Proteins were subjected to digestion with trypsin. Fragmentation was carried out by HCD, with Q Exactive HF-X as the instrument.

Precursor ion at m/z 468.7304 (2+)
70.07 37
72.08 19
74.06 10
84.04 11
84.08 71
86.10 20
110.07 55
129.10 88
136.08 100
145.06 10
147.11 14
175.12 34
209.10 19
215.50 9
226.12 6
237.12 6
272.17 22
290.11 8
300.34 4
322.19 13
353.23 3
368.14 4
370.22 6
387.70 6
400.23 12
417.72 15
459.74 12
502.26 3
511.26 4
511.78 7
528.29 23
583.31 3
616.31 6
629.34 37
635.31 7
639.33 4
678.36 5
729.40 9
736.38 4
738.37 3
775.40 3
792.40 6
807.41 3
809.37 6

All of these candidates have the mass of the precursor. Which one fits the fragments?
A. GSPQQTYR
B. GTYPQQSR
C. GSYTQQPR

Best fit: C

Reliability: 99%
Fragment ions:
  136.08 imm Y
  70.07 imm P
  629.34 y5
  175.12 y1
  528.29 y4
  272.17 y2
  400.23 y3
  84.04 imm Q-NH3
  145.06 b2
  74.06 imm T
  290.11 b3-H2O
  387.70 y6-H2O²⁺
  792.40 y6
  226.12 QP internal
  511.26 y4-NH3